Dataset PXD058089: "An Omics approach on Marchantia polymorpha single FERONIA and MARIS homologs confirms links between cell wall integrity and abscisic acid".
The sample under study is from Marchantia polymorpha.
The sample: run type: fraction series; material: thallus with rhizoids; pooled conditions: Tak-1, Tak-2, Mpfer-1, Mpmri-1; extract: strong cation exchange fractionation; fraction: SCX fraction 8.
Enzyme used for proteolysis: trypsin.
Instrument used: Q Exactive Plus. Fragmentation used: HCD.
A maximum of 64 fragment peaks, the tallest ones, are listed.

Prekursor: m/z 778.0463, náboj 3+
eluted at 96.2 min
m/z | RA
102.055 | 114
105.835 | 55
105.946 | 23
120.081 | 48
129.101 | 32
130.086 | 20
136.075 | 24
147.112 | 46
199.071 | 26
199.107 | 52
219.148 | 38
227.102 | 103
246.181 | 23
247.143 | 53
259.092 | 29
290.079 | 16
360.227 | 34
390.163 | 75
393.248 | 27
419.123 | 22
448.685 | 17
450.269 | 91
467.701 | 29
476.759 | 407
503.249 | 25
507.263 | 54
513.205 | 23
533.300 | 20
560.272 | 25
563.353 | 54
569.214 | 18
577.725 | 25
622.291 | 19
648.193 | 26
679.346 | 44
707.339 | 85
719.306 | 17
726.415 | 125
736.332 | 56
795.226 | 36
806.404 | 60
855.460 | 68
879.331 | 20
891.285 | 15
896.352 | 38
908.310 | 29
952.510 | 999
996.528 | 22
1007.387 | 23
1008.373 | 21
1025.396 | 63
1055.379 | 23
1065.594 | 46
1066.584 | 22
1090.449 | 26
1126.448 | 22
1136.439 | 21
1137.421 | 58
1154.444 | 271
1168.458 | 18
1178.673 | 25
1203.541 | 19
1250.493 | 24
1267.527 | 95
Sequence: VFIM[Oxidation]DNC[Carbamidomethyl]EELIPEYLGFVK
How sure: 0.99
Lower-ranked matches: none found
Mods: oxidation on M4 and carbamidomethylation on C7; Molecular formula: C107H162N22O32S2; Mass error: +0.2 ppm; Matched intensity: 87%; Cleavages seen: 17 of 18; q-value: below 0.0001; Observed mass: 2331.117 Da; Stretches of unproven order: V1-F2
Annotated peaks:
102.055	imm(E)
120.081	imm(F)
129.101	y1-H2O
130.086	y1-NH3
136.075	imm(Y)
147.112	y1
199.107	internal-PE-CO
219.148	a2
227.102	internal-PE
246.181	y2
247.143	b2
259.092	internal-EE
290.079	internal-C[Carbamidomethyl]E
360.227	b3
390.163	internal-PEY
393.248	y3
419.123	internal-C[Carbamidomethyl]EE
450.269	y4
476.759	y8++
503.249	internal-IPEY
507.263	b4
533.300	y9++
560.272	internal-PEYLG
563.353	y5
622.291	b5
707.339	internal-PEYLGF
719.306	b6-NH3
726.415	y6
736.332	b6
855.460	y7
879.331	b7-NH3
896.352	b7
952.510	y8
1007.387	b8-H2O
1008.373	b8-NH3
1025.396	b8
1065.594	y9
1090.449	b9-CH4SO
1126.448	a9
1136.439	b9-H2O
1137.421	b9-NH3
1154.444	b9
1178.673	y10
1250.493	b10-NH3
1267.527	b10